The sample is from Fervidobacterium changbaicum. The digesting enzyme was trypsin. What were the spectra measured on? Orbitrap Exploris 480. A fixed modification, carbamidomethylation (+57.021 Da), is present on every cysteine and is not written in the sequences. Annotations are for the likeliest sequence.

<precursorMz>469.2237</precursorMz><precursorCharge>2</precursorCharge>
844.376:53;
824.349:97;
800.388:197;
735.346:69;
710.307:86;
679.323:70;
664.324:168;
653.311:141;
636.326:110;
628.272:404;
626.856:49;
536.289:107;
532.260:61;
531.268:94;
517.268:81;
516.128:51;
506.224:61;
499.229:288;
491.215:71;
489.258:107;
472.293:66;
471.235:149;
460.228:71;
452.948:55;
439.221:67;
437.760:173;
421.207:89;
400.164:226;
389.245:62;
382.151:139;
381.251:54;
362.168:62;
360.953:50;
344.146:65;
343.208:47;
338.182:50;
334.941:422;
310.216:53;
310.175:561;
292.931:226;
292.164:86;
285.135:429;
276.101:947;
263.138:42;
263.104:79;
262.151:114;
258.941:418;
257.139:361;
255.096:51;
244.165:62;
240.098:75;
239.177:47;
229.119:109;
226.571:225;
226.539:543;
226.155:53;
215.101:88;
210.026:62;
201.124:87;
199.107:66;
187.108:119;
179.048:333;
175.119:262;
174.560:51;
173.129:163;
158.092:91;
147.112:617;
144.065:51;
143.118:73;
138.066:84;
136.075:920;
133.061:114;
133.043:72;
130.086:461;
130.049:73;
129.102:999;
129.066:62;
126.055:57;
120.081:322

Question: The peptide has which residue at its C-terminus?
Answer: Residue: lysine (K).

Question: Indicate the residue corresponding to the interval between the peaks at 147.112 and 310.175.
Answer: The step is 163.063; tyrosine (Y) has residue mass 163.063 and matches it.

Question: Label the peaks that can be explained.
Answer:
- 129.102: y1-H2O
- 136.075: imm Y
- 147.112: y1
- 310.175: y2
- 130.086: y1-NH3
- 285.135: b2
- 628.272: b5
- 257.139: a2
- 120.081: imm F
- 499.229: b4
- 400.164: b3
- 800.388: y6
- 471.235: a4
- 653.311: y5
- 382.151: b3-H2O
- 421.207: y3-H2O
- 292.164: y2-H2O
- 491.215: internal FDVE
- 439.221: y3
- 344.146: internal DVE
- 362.168: internal FDV

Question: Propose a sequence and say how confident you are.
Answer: {"HFDVEYK": 0.99}

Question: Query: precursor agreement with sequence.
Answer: Theoretical m/z 469.2243; mass error -1.4 ppm.